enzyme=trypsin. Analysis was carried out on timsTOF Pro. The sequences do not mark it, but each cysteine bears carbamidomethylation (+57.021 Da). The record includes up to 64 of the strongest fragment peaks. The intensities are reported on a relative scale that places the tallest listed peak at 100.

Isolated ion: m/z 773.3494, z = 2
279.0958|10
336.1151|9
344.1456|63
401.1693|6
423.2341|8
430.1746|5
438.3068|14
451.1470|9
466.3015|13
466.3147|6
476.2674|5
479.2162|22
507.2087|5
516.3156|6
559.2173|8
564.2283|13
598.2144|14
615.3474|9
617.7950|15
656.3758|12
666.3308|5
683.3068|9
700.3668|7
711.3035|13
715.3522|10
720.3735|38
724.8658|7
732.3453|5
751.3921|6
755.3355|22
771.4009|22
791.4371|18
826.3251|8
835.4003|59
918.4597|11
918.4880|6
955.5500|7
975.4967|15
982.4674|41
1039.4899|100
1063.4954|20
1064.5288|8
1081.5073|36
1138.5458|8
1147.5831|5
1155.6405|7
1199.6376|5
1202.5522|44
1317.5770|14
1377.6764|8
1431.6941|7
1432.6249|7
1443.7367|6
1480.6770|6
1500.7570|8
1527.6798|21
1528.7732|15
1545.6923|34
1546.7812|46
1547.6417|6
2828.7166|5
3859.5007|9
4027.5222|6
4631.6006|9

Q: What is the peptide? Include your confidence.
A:
1. LDDYGFDGM(+15.99)DLIR (99%)

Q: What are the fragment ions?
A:
516.32 y4
720.37 y6
835.40 y7
982.47 y8
1039.49 y9
1202.55 y10
1317.58 y11
344.15 b3
507.21 b4
564.23 b5
711.30 b6
826.33 b7
656.38 y6-64
771.40 y7-64
975.50 y9-64
479.22 a4
683.31 a6
1545.69 precursor
279.10 DY internal
451.15 DDYG internal